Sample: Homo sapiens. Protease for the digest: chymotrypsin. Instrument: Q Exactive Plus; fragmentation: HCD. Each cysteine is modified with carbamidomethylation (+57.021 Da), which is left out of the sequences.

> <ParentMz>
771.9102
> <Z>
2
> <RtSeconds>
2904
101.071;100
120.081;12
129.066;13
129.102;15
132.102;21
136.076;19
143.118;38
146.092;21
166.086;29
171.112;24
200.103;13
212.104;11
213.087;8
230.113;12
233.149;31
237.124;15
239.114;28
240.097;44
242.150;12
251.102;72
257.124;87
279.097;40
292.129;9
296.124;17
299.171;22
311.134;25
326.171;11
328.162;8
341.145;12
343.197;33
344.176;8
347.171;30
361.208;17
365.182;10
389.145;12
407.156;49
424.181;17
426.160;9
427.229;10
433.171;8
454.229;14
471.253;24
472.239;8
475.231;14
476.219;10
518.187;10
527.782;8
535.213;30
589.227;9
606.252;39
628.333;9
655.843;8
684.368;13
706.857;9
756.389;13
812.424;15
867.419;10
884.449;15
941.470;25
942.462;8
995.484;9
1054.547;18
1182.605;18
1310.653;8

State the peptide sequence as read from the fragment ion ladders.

The neutral mass calculated from the precursor m/z 771.9102 and charge 2+ is 1541.806 Da.

y ions, from the C-terminus, starting at water plus a proton (19.018):
y1 132.102: +113.084 = L/I
y2 233.149: +101.047 = T
y3 361.208: +128.059 = Q
The whole peptide (MH+) lies 1181.61 above the last y ion, matching an unread stretch

Reading from the N-terminal end, the b series starts at a proton (1.007):
b2 171.112: +170.105 = perhaps A + V, or G + L/I (order unknown)
b3 299.171: +128.059 = Q
b4 427.229: +128.058 = Q
b6 684.368: +257.139 = perhaps E + K, or R + T (order unknown)
b7 812.424: +128.056 = Q
b8 941.470: +129.046 = E
b9 1054.547: +113.077 = L/I
b10 1182.605: +128.058 = Q
b11 1310.653: +128.048 = Q
Step from the final b ion to the whole peptide (MH+ - H2O): 214.15 = perhaps L/I + T (order unknown)

Reading, N- to C-terminus: <gap 170.105>QQ<gap 257.139>QELQQTL (unresolved stretches are given as masses). Mass does not tell L from I, so L stands for either.

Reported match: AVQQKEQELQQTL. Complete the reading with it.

Gap 170.105 -> AV (170.106)
Gap 257.139 -> KE (257.138)
Calculated mass 1541.805 Da; observed 1541.806 Da.

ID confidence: 99%
Peak labels: 101.071 = imm Q, 132.102 = y1, 143.118 = a2, 171.112 = b2, 233.149 = y2, 299.171 = b3, 343.197 = y3-18, 344.176 = y3-17, 361.208 = y3, 427.229 = b4, 471.253 = y4-18, 472.239 = y4-17, 527.782 = b9(2+), 655.843 = b11(2+), 684.368 = b6, 812.424 = b7, 941.470 = b8, 1054.547 = b9, 1182.605 = b10, 1310.653 = b11